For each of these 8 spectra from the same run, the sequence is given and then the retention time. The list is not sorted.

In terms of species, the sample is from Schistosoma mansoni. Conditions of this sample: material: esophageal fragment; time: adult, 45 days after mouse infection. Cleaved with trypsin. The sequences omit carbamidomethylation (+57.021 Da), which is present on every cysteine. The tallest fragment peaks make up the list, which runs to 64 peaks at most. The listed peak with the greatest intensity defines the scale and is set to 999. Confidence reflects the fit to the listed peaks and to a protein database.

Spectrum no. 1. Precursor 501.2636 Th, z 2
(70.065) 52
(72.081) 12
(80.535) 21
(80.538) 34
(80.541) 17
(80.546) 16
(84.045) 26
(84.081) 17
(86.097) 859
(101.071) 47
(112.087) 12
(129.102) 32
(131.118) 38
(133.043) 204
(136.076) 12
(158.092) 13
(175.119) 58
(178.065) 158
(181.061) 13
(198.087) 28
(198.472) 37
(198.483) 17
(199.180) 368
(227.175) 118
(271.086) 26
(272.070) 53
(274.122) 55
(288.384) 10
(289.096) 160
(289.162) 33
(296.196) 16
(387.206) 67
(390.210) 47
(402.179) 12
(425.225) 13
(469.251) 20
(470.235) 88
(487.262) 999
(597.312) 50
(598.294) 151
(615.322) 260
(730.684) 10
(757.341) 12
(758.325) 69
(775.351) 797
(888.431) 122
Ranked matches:
- ILCQPTGGR, 99%
Peak identities: 70.07 = Imm-P, 84.05 = Imm-Q-NH3, 86.10 = Imm-L/I, 101.07 = Imm-Q, 112.09 = Imm-R-NH3, 133.04 = Imm-C(cam), 158.09 = y1-NH3, 175.12 = y1, 199.18 = a2, 227.18 = b2, 274.12 = internal-LC, 289.10 = internal-CQ, 289.16 = y3, 387.21 = b3, 390.21 = y4, 402.18 = internal-LCQ, 469.25 = y5-H2O, 470.24 = y5-NH3, 487.26 = y5, 597.31 = y6-H2O, 598.29 = y6-NH3, 615.32 = y6, 757.34 = y7-H2O, 758.33 = y7-NH3, 775.35 = y7, 888.43 = y8
RT: 24.4 min

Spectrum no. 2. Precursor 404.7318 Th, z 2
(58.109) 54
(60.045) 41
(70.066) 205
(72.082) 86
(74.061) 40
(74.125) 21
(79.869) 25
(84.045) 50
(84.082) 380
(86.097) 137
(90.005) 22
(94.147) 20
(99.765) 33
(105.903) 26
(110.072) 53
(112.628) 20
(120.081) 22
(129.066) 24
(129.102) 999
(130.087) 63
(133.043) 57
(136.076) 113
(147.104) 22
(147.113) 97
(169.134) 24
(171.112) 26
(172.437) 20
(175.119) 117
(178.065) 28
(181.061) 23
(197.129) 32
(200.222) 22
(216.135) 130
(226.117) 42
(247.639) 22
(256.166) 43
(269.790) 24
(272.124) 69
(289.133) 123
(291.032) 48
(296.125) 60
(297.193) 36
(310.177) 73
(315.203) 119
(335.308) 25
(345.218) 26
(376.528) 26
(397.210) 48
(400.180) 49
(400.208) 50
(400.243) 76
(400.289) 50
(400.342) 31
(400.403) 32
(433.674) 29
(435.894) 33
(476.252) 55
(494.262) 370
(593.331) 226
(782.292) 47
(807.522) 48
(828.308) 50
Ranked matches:
- SKVPSYK, 99%
Peak identities: 60.05 = a1, 70.07 = Imm-P, 72.08 = Imm-V, 84.08 = Imm-K-NH3, 129.10 = y1-H2O, 130.09 = y1-NH3, 136.08 = Imm-Y, 147.11 = y1, 216.14 = b2, 297.19 = b3-H2O, 310.18 = y2, 315.20 = b3, 397.21 = y3, 476.25 = y4-H2O, 494.26 = y4, 593.33 = y5
RT: 17.6 min

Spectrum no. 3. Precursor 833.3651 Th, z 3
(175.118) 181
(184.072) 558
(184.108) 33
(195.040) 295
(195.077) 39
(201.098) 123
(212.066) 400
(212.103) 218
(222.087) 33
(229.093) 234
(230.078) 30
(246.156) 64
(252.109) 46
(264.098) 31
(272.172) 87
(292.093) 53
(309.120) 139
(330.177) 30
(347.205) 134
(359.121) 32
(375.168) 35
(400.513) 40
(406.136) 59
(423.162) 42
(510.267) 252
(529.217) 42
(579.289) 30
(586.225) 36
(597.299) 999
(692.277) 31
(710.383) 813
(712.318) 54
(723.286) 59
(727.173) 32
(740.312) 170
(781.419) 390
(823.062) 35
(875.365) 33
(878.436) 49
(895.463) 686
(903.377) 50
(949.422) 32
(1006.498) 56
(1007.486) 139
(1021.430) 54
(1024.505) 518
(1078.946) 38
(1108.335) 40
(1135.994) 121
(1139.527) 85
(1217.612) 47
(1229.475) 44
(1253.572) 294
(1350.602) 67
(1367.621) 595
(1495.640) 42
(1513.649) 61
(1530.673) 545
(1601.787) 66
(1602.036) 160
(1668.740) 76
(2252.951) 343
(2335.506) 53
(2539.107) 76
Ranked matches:
- NNPNYNNHYNNDENALSYTAR, 99%
Peak identities: 175.12 = y1, 184.11 = internal-NP-CO, 201.10 = a2, 212.07 = b2-NH3, 212.10 = internal-NP, 229.09 = b2, 230.08 = internal-ND, 246.16 = y2, 252.11 = internal-NH, 309.12 = b3-NH3, 330.18 = y3-NH3, 347.21 = y3, 359.12 = internal-NDE, 375.17 = internal-PNY, 423.16 = b4-NH3, 510.27 = y4, 529.22 = internal-YNNH, 579.29 = y5-H2O, 586.23 = b5-NH3, 597.30 = y5, 710.38 = y6, 740.31 = internal-PNYNNH, 781.42 = y7, 878.44 = y8-NH3, 895.46 = y8, 1006.50 = y9-H2O, 1007.49 = y9-NH3, 1021.43 = y17-NH3²⁺, 1024.51 = y9, 1139.53 = y10, 1253.57 = y11, 1350.60 = y12-NH3, 1367.62 = y12, 1513.65 = y13-NH3, 1530.67 = y13, 2252.95 = b19
RT: 34.5 min

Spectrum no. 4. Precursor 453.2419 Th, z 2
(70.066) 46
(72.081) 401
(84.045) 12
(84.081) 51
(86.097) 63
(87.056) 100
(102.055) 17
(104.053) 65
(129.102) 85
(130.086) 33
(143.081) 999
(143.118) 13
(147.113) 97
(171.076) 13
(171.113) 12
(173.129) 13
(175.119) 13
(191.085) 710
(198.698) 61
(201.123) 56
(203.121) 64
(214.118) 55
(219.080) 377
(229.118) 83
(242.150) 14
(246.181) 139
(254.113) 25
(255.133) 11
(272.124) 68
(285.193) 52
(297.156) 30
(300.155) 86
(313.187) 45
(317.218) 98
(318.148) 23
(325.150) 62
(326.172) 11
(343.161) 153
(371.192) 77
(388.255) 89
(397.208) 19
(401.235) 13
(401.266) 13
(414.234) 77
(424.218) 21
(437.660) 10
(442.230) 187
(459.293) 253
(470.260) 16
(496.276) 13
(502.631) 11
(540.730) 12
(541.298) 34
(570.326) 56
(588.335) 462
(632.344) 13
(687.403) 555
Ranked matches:
- SMVEAAAVK, 99%
Peak identities: 72.08 = Imm-V, 84.05 = Imm-E-H2O, 84.08 = Imm-K-NH3, 102.06 = Imm-E, 104.05 = Imm-M, 129.10 = y1-H2O, 130.09 = y1-NH3, 143.08 = internal-AA, 143.12 = internal-AV-CO, 147.11 = y1, 171.11 = internal-AV, 191.09 = a2, 201.12 = internal-VE-CO, 214.12 = internal-AAA, 219.08 = b2, 229.12 = internal-VE, 242.15 = internal-AAV, 246.18 = y2, 254.11 = internal-EAA-H2O, 272.12 = internal-EAA, 300.16 = internal-VEA, 313.19 = internal-AAAV, 317.22 = y3, 318.15 = b3, 343.16 = internal-EAAA, 371.19 = internal-VEAA, 388.26 = y4, 459.29 = y5, 570.33 = y6-H2O, 588.34 = y6, 687.40 = y7
RT: 27.8 min

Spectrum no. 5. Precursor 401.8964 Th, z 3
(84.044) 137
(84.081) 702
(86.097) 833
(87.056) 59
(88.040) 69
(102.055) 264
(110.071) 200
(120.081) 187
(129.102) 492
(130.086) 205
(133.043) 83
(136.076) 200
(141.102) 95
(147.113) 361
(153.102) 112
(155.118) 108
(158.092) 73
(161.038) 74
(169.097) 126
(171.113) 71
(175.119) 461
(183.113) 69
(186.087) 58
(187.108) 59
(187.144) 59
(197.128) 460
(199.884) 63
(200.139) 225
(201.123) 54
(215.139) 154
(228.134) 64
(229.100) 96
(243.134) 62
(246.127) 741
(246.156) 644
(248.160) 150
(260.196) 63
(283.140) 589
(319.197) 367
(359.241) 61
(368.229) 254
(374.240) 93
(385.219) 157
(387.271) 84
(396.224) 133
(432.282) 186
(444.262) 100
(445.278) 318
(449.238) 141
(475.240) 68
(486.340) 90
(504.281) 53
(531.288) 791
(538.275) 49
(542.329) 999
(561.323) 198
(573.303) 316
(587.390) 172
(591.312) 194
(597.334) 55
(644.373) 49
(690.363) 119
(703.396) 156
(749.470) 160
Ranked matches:
- KFVESAPANIK, 99%
Peak identities: 84.04 = Imm-E-H2O, 84.08 = Imm-K-NH3, 86.10 = Imm-L/I, 87.06 = Imm-N, 102.06 = Imm-E, 120.08 = Imm-F, 129.10 = y1-H2O, 130.09 = y1-NH3, 147.11 = y1, 260.20 = y2, 283.14 = internal-PAN, 374.24 = y3, 396.22 = parent-NH3³⁺, 445.28 = y4, 504.28 = b4, 542.33 = y5, 573.30 = b5-H2O, 591.31 = b5
RT: 28.9 min

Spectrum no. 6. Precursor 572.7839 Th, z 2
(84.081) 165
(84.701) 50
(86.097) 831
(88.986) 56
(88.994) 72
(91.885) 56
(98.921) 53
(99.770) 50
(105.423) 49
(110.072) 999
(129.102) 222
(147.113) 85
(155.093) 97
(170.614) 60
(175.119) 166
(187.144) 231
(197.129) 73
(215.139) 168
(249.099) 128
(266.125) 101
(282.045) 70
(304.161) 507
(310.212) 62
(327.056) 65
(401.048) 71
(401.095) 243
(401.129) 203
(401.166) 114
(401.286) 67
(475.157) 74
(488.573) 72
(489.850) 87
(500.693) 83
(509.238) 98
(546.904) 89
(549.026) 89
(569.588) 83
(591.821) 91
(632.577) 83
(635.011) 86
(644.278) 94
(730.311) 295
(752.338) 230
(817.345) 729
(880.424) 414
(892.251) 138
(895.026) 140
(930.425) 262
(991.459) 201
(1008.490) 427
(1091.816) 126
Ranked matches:
- LTISSHSDER, 99%
Peak identities: 86.10 = Imm-L/I, 110.07 = Imm-H, 175.12 = y1, 187.14 = a2, 197.13 = b2-H2O, 215.14 = b2, 304.16 = y2, 310.21 = b3-H2O, 730.31 = y6, 817.35 = y7, 930.43 = y8
RT: 20.5 min

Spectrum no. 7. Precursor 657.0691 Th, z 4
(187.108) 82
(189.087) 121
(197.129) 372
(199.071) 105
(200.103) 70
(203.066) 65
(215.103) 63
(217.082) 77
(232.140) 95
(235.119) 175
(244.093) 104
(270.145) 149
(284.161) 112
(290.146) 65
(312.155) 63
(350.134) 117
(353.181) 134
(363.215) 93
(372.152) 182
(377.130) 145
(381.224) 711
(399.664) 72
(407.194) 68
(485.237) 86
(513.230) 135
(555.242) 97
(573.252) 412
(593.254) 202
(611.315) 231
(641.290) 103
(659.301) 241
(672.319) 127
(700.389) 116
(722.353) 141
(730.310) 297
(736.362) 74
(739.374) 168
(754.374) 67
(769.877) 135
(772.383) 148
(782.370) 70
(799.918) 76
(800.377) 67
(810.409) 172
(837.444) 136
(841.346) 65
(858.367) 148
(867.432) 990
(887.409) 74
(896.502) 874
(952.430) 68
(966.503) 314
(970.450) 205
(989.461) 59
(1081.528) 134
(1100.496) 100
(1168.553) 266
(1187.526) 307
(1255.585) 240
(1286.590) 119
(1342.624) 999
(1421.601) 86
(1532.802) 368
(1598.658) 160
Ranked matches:
- STVDQQIDTVPVSSSDVGAQTEPHK, 99%
Peak identities: 187.11 = internal-VS, 189.09 = b2, 197.13 = internal-VP, 199.07 = internal-DT-H2O, 200.10 = internal-AQ, 203.07 = internal-SD, 215.10 = internal-VD, 217.08 = internal-DT, 235.12 = internal-PH, 244.09 = internal-DQ, 270.15 = b3-H2O, 284.16 = internal-PVS, 363.22 = y3-H2O, 372.15 = internal-DQQ, 377.13 = internal-SSSD, 381.22 = y3, 485.24 = internal-DQQI, 513.23 = b5-H2O, 573.25 = internal-PVSSSD, 611.32 = y5, 641.29 = b6-H2O, 659.30 = b6, 722.35 = y6-NH3, 739.37 = y6, 754.37 = b7-H2O, 769.88 = y15²⁺, 772.38 = b7, 810.41 = y7, 867.43 = y8, 887.41 = b8, 966.50 = y9, 970.45 = b9-H2O, 1081.53 = y10, 1168.55 = y11, 1255.59 = y12, 1342.62 = y13
RT: 40.6 min

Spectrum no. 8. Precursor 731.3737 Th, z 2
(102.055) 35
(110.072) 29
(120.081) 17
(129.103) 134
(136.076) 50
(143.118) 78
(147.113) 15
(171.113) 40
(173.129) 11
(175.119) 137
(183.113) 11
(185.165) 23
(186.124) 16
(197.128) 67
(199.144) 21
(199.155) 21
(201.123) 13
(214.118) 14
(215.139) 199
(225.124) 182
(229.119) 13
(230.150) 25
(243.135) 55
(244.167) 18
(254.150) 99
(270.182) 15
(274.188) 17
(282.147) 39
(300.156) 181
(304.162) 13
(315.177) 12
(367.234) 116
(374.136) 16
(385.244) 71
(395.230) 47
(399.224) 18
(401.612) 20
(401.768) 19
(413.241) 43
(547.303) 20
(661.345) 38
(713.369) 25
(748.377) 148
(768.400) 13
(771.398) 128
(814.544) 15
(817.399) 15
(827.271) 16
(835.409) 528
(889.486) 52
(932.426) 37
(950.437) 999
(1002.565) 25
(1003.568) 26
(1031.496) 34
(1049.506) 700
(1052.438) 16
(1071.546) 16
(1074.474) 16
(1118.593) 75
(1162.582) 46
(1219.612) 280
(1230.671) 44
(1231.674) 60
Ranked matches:
- ELGLVDSSNCLVR, 99%
Peak identities: 102.06 = a1, 143.12 = internal-LG-CO, 171.11 = internal-LG, 175.12 = y1, 215.14 = a2, 225.12 = b2-H2O, 243.14 = b2, 270.18 = internal-GLV, 274.19 = y2, 282.15 = b3-H2O, 300.16 = b3, 385.24 = a4, 395.23 = b4-H2O, 413.24 = b4, 547.30 = y4, 661.35 = y5, 748.38 = y6, 817.40 = y7-H2O, 835.41 = y7, 932.43 = y8-H2O, 950.44 = y8, 1031.50 = y9-H2O, 1049.51 = y9, 1162.58 = y10, 1219.61 = y11
RT: 51.2 min